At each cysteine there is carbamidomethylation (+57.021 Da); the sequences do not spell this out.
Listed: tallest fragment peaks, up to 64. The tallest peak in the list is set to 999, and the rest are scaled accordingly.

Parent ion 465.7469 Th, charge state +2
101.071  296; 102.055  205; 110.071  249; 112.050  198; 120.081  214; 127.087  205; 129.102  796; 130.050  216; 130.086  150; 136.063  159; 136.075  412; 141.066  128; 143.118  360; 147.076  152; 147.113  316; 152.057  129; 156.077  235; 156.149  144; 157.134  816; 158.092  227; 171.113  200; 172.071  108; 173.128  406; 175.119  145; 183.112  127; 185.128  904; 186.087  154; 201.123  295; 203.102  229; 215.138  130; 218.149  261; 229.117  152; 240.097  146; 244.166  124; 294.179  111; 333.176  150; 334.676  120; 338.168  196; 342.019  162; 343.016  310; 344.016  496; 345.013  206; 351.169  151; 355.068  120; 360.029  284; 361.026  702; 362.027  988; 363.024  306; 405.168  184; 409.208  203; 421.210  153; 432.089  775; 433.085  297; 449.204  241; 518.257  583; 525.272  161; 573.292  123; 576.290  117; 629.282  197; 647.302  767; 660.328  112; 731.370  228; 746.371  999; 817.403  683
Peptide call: IAVEGQDAK 99%
Calculated monoisotopic mass: 929.4818 Da
Error: -2.8 ppm
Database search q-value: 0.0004
Labelled peaks:
147.113 y1
218.149 y2
333.176 y3
518.257 y5
647.302 y6
746.371 y7
817.403 y8
409.208 y8++
185.128 b2
129.102 y1-H2O
130.086 y1-NH3
201.123 y2-NH3
629.282 y6-H2O
157.134 a2
101.071 immonium Q
102.055 immonium E

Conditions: Enzyme used for proteolysis: trypsin. Instrument = Orbitrap Exploris 240; fragmentation = HCD.